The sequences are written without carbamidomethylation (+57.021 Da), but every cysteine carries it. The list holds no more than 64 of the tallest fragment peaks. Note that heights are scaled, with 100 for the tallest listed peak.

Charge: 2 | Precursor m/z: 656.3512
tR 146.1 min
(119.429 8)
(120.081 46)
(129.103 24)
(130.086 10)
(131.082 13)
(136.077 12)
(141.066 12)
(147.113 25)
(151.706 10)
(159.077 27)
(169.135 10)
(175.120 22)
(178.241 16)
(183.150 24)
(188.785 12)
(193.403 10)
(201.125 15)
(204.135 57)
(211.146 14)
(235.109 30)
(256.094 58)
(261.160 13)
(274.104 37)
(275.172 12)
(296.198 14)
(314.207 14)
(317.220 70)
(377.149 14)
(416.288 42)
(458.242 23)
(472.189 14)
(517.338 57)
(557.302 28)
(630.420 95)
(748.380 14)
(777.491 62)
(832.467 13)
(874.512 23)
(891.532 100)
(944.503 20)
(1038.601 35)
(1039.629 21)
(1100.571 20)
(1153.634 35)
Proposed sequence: ASDFNFLTVLGK, probability 99%
PTMs: none
Formula: C61H94N14O18
Theoretical neutral mass: 1310.6871 Da
Protein: Protein kinase C-like 2 (pkc-2, P90980)
Position in protein: 345-356
Protein's organism: Caenorhabditis elegans
Neutral mass: 1310.688 Da
Order taken from the database: A1-S2
Marked peaks: {"immonium F": 120.081, "y1-H2O": 129.103, "y1-NH3": 130.086, "a2": 131.082, "b2-H2O": 141.066, "y1": 147.113, "b2": 159.077, "int. TV": 201.125, "y2": 204.135, "b3-H2O": 256.094, "int. FL": 261.160, "b3": 274.104, "int. LTV-H2O": 296.198, "int. LTV": 314.207, "y3": 317.220, "int. DFN": 377.149, "y4": 416.288, "y5": 517.338, "y6": 630.420, "y7": 777.491, "y8-NH3": 874.512, "y8": 891.532, "y9": 1038.601, "y10": 1153.634}

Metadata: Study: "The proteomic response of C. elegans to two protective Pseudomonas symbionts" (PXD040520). The sample analysed here came from Caenorhabditis elegans. The sample: material: whole body; genotype: wild type; treatment: Pseudomonas lurida MYb11; time: 12 h post L4 (young adult); medium: peptone-free medium plates. The peptides result from digestion with trypsin. Instrument: Orbitrap Fusion Lumos, HCD.